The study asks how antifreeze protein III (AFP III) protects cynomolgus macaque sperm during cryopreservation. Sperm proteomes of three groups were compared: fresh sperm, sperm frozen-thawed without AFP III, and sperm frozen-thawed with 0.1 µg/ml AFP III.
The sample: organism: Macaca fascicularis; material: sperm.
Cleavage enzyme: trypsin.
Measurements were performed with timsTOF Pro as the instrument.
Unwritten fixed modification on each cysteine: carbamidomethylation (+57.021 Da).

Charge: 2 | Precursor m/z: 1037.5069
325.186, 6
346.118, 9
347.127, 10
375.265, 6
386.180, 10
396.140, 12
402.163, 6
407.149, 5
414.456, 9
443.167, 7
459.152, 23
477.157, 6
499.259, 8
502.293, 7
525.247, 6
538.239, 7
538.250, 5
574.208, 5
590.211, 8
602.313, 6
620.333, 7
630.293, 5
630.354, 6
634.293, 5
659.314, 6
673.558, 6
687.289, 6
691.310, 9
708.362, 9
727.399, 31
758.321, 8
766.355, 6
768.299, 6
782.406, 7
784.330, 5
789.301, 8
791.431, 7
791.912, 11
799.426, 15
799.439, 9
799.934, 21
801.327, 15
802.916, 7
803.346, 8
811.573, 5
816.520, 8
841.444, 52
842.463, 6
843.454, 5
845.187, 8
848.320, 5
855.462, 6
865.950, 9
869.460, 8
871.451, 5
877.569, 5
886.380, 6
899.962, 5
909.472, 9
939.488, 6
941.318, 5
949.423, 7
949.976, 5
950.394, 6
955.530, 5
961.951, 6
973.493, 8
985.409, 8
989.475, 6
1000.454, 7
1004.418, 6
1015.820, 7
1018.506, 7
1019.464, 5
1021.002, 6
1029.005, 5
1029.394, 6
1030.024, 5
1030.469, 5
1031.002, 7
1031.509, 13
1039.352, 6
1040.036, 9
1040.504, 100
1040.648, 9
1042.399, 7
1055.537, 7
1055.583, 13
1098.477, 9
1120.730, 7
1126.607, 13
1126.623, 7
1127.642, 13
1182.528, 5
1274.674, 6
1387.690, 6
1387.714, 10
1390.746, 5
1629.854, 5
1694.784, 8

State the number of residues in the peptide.
Length: 18 residues.

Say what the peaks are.
int. PIN at 325.186, b3 at 346.118, b4-H2O at 459.152, b4 at 477.157, y4 at 502.293, b5 at 574.208, y5 at 630.354, b6 at 687.289, y6 at 727.399, b7-NH3 at 784.330, y14++ at 799.439, b7 at 801.327, y7 at 841.444, y16-NH3++ at 899.962, b9 at 1019.464, p-NH3++ at 1029.005, y9 at 1055.583, y10 at 1126.623, y12 at 1387.714

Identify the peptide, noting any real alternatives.
EESMPINFATLNPQEVVR
How sure: near certain
Runners-up: none in contention

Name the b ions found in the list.
b3, b4, b5, b6, b7 and b9.

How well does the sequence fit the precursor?
The calculated m/z is 1037.5173, so the error is -10.0 ppm.

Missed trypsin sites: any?
It has none.